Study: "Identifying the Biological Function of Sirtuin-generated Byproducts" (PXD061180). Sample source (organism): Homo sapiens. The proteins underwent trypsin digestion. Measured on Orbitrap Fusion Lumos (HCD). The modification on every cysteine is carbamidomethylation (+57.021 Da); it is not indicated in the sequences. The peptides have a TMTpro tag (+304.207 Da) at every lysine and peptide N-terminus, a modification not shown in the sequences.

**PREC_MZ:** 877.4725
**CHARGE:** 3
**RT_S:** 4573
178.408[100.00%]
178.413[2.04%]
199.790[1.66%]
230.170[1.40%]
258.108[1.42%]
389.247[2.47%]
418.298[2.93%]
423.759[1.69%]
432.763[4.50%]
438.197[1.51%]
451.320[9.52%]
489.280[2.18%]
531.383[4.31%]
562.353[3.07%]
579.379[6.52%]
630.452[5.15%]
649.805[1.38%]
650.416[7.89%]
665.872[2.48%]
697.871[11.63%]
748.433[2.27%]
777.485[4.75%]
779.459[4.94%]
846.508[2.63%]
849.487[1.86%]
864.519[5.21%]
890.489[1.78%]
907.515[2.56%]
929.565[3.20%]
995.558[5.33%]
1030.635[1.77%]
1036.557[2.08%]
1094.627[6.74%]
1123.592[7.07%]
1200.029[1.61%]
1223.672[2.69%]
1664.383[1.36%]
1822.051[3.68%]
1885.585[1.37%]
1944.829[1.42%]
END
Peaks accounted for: y(1)+ (451.320); y(2)+ (579.379); y(3)+ (650.416); y(4)+ (779.459); y(5)+ (907.515); y(6)+ (1036.557); y(7)+ (1123.592); b(1)+ (418.298); b(2)+ (531.383); b(3)+ (630.452); b(4)+ (777.485); b(5)+ (864.519); b(6)+ (995.558); b(7)+ (1094.627); b(8)+ (1223.672); y(2)-NH3+ (562.353); y(5)-NH3+ (890.489); b(5)-H2O+ (846.508); b(7)-CH4SO+ (1030.635)
Possible sequences: {"LIVM(ox)SMVENGLSEQEAQK": "almost certain, 99%"}
Modified residues: oxidation on M4
Formula: C100[13C]14H194N24[15N]4O37S2
Calculated mass: 2629.3952 Da
Explained intensity: 37%
Bonds covered: 15 of 17
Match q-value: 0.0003
Source protein: NAD-dependent malic enzyme, mitochondrial (ME2, P23368)
Species: Homo sapiens
Peptide ends: one end was not made by the enzyme
Order not shown by the fragments: N9-L11